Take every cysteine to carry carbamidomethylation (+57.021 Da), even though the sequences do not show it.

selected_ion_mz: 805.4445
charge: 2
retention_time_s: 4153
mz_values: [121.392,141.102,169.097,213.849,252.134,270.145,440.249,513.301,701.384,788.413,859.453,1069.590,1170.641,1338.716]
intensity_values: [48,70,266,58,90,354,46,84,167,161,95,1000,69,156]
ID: TGLPATPIASPSDAAIK, 0.90
Molecular formula: C71H120N18O24 | Precursor mass error: +1.3 ppm | Explained intensity: 93% | Cleavages seen: 6 of 16 | Source protein: Endolytic transglycosylase MltG (mltG, A0ACD4BB61) | Protein positions: 438-454 | Neutral mass: 1608.874 Da | Residues whose order the peaks leave open: T1-L3, P4-A5, P7-I8, P11-K17
What each peak is:
internal PA-CO 141.102
internal PA 169.097
internal PAT-H2O 252.134
internal PAT 270.145
b5 440.249
y7 701.384
y8 788.413
y9 859.453
y11 1069.590
y12 1170.641
y14 1338.716

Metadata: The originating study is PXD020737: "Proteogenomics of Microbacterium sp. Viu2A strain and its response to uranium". The sample analysed here came from Microbacterium sp. Recorded for this sample: strain: Viu2A. The digestion used trypsin. The mass spectrometer used for acquisition was Q Exactive HF.